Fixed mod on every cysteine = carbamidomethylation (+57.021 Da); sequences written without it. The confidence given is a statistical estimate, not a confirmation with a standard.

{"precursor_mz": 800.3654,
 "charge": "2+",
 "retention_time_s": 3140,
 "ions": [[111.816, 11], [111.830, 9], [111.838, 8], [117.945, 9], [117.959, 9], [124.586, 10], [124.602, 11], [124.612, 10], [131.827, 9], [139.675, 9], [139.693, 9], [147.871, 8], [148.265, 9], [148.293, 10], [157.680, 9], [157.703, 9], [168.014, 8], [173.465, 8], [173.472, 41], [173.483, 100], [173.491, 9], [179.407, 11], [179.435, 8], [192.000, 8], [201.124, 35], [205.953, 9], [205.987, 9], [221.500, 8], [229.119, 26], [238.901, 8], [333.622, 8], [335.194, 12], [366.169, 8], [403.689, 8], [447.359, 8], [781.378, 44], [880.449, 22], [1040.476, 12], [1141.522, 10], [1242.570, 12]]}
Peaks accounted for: 335.194 = y3 +TSK, 781.378 = y7, 880.449 = y8 +V, 1040.476 = y9 +C, 1141.522 = y10 +T, 1242.570 = y11 +T, 229.119 = b2 +DL, 201.124 = a2
Matches:
  DLETTCVSEVMTSK, probability 0.99
Modifications: only the fixed ones
Chemical formula: C64H110N16O27S2
Calculated monoisotopic mass: 1598.7168 Da
Intensity explained: 30%
Bond coverage: 7 of 13
Protein: Inosine-5'-monophosphate dehydrogenase (guaB, Q72D85)
Position in protein: 143-156
Precursor neutral mass: 1598.716 Da
Stretches of unproven order: D1-L2, S8-M11, T12-K14

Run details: The sample analysed here came from Nitratidesulfovibrio vulgaris str. Hildenborough. Recorded for this sample: strain: Hildenborough DSM 644; material: whole cell pellet; treatment: no sulfamethoxazole; dose: 0 µM; medium: hydrogen, acetate, sulfate; time: day 31, late stationary phase; extract: tryptic digest of crude extract. Digest: trypsin. Setup: Orbitrap Fusion, HCD.